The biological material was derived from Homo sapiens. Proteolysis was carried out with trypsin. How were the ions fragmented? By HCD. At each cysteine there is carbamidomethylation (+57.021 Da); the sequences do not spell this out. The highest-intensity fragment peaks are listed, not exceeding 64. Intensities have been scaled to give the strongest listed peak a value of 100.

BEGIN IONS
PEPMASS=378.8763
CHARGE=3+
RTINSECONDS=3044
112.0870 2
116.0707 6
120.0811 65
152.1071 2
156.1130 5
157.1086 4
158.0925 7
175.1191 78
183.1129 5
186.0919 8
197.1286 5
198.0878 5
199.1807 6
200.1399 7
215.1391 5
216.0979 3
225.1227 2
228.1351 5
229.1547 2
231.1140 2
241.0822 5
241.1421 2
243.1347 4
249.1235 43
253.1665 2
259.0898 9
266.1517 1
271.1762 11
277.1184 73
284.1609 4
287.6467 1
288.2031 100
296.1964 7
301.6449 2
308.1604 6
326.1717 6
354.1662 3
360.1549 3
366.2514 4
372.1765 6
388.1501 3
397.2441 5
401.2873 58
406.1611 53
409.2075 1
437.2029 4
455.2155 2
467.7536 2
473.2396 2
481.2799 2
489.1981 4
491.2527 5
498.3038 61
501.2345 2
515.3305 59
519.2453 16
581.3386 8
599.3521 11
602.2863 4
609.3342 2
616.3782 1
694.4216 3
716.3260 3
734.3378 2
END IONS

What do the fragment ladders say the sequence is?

Precursor m/z 378.8763 at 3+ works out to 1133.607 Da neutral mass.

y-ion ladder, read starting at the C-terminus, from H2O plus a proton (19.018):
y1 175.1191: +156.1013 = R
y2 288.2031: +113.0840 = L/I
y3 401.2873: +113.0842 = L/I
y4 515.3305: +114.0432 = N
y5 616.3782: +101.0477 = T
Between the last y ion and the whole peptide (MH+): 518.24 = a stretch that the mass alone does not identify

b ions, from the N-terminus, starting at a proton (1.007):
b2 277.1184: +276.1111 = possibly E + F (order not shown)
b3 406.1611: +129.0427 = E
b4 519.2453: +113.0842 = L/I
b6 734.3378: +215.0925 = possibly N + T, or Q + S (order not shown)
From the final b ion to the whole peptide (MH+ minus water): 382.27 = a stretch that the mass alone does not identify

That gives <gap 276.1111>ELTNLLR; these steps do not settle the rest. L stands for leucine or isoleucine, which have the same mass.

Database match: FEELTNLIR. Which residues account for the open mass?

- FE: calculated 276.111, observed 276.1111
Peptide mass: 1133.608 Da (calculated).

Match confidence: very high, 99%
Explained peaks: 175.1191: y1; 288.2031: y2; 401.2873: y3; 515.3305: y4; 616.3782: y5; 277.1184: b2; 406.1611: b3; 519.2453: b4; 734.3378: b6; 157.1086: y1-H2O; 158.0925: y1-NH3; 271.1762: y2-NH3; 498.3038: y4-NH3; 599.3521: y5-NH3; 388.1501: b3-H2O; 501.2345: b4-H2O; 602.2863: b5-H2O; 716.3260: b6-H2O; 249.1235: a2; 491.2527: a4; 197.1286: int. LT-H2O; 198.0878: int. TN-H2O; 200.1399: int. NL-CO; 215.1391: int. LT; 216.0979: int. TN; 225.1227: int. EL-H2O; 228.1351: int. NL; 243.1347: int. EL; 354.1662: int. EEL-H2O; 372.1765: int. EEL; 112.0870: imm R-NH3; 120.0811: imm F